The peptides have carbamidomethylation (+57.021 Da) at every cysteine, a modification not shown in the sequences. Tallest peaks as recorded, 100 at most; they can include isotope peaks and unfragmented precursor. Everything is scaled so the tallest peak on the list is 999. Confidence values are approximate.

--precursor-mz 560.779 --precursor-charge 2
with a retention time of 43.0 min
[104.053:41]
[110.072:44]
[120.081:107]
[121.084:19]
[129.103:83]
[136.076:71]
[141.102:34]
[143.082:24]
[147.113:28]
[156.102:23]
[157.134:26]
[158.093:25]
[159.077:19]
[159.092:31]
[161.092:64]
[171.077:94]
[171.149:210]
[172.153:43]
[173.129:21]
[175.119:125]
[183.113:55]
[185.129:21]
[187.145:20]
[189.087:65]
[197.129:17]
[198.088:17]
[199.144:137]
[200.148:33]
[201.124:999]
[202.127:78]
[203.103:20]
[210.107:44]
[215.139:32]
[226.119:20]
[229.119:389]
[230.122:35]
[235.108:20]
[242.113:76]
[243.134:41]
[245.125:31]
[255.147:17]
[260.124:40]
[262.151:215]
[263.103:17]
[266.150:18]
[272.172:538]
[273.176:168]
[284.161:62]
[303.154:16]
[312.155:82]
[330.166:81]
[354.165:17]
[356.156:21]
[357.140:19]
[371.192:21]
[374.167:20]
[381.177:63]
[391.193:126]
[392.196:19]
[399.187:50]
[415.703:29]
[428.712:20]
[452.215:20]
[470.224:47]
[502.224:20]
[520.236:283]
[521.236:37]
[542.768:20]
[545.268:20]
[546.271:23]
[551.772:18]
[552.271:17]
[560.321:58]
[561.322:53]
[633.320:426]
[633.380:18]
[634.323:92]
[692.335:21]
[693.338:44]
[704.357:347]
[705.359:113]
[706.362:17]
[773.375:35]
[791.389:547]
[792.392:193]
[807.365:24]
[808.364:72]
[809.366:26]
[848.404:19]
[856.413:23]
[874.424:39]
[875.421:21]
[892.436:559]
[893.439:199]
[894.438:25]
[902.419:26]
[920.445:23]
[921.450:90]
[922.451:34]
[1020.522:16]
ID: DLTSALEESR (99%)
Formula: C45H77N13O20 | Calculated monoisotopic mass: 1119.5408 Da | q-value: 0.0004 | Residues the ladder does not order: D1-L2
Marked peaks:
| m/z | ion |
|---|---|
| 157.134 | internal AL-CO |
| 158.093 | y_1-NH3 |
| 159.077 | internal SA |
| 161.092 | internal TS-CO |
| 171.077 | internal TS-H2O |
| 175.119 | y_1 |
| 185.129 | internal AL |
| 187.145 | internal LT-CO |
| 189.087 | internal TS |
| 197.129 | internal LT-H2O |
| 201.124 | a_2 |
| 202.127 | a_2+i |
| 215.139 | internal LT |
| 229.119 | b_2 |
| 230.122 | b_2+i |
| 242.113 | internal TSA-H2O |
| 243.134 | internal LE |
| 245.125 | y_2-NH3 |
| 260.124 | internal TSA |
| 262.151 | y_2 |
| 312.155 | b_3-H2O |
| 330.166 | b_3 |
| 374.167 | y_3-NH3 |
| 391.193 | y_3 |
| 392.196 | y_3+i |
| 399.187 | b_4-H2O |
| 470.224 | b_5-H2O |
| 502.224 | y_4-H2O |
| 520.236 | y_4 |
| 521.236 | y_4+i |
| 551.772 | parent-H2O(2+) |
| 552.271 | parent-H2O(2+)+i |
| 633.320 | y_5 |
| 634.323 | y_5+i |
| 704.357 | y_6 |
| 705.359 | y_6+i |
| 706.362 | y_6+2i |
| 773.375 | y_7-H2O |
| 791.389 | y_7 |
| 792.392 | y_7+i |
| 874.424 | y_8-H2O |
| 875.421 | y_8-H2O+i |
| 892.436 | y_8 |
| 893.439 | y_8+i |
| 894.438 | y_8+2i |

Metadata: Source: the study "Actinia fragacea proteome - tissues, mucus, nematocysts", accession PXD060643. The biological material was derived from Actinia fragacea. Proteome survey of the sea anemone Actinia fragacea, comparing the venomous nematocyst extract with four tissues (acrorhagi, tentacles, mesenteric filaments, column) and mucus secretion. Nematocysts were isolated from pooled tentacles of specimen batches, and tissues and mucus were dissected from three specimens, to catalogue toxins, antimicrobial peptides and other bioactive proteins. Experimental condition: extract: SDT buffer protein extract, trypsin digest. Peptides were generated by digestion with trypsin. Instrument: Q Exactive HF; fragmentation: HCD.